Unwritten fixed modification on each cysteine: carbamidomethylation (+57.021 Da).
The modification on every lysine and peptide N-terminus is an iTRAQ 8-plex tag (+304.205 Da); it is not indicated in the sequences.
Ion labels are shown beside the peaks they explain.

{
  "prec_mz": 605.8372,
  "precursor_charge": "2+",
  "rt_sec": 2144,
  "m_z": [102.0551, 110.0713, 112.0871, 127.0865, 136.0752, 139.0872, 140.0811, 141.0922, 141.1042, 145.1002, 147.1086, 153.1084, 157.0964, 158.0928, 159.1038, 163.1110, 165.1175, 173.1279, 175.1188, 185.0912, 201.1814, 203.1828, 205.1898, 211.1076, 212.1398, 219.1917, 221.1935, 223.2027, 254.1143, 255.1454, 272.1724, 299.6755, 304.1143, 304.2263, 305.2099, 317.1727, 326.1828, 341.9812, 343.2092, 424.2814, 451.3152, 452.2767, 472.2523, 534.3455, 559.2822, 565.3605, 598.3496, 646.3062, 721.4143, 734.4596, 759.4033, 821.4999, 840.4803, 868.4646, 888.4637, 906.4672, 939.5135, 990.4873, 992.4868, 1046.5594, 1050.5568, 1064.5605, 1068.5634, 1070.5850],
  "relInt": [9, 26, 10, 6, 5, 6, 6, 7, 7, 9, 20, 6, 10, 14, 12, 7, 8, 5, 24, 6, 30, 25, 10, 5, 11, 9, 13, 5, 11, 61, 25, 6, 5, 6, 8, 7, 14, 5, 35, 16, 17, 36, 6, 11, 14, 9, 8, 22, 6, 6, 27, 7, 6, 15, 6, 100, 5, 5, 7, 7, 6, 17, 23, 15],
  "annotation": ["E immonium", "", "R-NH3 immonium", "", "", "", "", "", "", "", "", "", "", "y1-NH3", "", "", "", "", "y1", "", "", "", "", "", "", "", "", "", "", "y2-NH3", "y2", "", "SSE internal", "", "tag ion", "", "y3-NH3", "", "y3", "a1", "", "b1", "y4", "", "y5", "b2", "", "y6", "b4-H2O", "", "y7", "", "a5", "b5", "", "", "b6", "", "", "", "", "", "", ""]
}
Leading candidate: FLSSEAPR
Assignment confidence: confident
PTMs: only the fixed ones; Molecular formula: C47[13C]7H87N14[15N]O16; Precursor error: -5.1 ppm; Bond coverage: 7 of 7; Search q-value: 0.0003; Stretches of unproven order: none

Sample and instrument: Organism of origin: Capra hircus. Experimental condition: strain: Anhui white goat; material: ovary; itraq mix: prepubertal and pubertal ovaries. Digestion of the proteins employed trypsin. Instrument: Q Exactive HF.